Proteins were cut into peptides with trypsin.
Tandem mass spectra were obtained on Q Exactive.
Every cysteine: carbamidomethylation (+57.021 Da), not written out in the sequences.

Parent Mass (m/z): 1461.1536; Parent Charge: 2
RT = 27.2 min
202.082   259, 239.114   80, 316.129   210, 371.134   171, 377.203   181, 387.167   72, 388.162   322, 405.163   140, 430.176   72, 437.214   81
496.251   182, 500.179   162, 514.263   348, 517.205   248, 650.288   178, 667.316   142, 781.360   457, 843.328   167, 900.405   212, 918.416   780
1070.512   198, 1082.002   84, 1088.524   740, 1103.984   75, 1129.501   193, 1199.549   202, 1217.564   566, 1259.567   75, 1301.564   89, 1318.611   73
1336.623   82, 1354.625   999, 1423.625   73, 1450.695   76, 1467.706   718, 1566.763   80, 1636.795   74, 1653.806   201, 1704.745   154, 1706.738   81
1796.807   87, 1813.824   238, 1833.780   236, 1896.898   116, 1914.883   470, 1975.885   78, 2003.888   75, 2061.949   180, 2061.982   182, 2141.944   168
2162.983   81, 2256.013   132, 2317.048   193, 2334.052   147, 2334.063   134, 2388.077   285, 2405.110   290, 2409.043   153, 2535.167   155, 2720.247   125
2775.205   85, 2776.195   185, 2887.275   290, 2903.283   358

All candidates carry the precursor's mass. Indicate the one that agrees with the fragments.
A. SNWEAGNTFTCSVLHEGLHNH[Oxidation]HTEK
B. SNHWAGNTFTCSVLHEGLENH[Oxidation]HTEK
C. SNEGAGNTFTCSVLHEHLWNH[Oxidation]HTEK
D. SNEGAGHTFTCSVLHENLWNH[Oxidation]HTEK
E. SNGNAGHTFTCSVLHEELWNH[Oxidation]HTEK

The answer is A. Match counts for b and y ions: 26 for A, 7 for B, 9 for C, 7 for D and 7 for E.

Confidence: 90%
Peak assignments: {"202.08": "b2", "239.11": "int. HT", "316.13": "int. WE", "371.13": "b3-17", "377.20": "y3", "387.17": "int. WEA", "388.16": "b3", "405.16": "int. HNH[Oxidation]", "437.21": "int. LHEG", "496.25": "y4-18", "500.18": "b4-17", "514.26": "y4", "517.21": "b4", "650.29": "y5-17", "667.32": "y5", "781.36": "y6", "843.33": "b8-17", "900.41": "y7-18", "918.42": "y7", "1070.51": "y9-18", "1082.00": "y18^2", "1088.52": "y9", "1199.55": "y10-18", "1217.56": "y10", "1336.62": "y11-18", "1354.63": "y11", "1450.70": "y12-17", "1467.71": "y12", "1566.76": "y13", "1636.80": "y14-17", "1653.81": "y14", "1704.75": "b15", "1796.81": "y15-17", "1813.82": "y15", "1833.78": "b16", "1914.88": "y16", "1975.89": "a18", "2003.89": "b18", "2061.95": "y17", "2162.98": "y18", "2317.05": "y20-17", "2334.06": "y20", "2388.08": "y21-17", "2405.11": "y21", "2720.25": "y23", "2775.21": "b24", "2776.20": "b24 M+1"}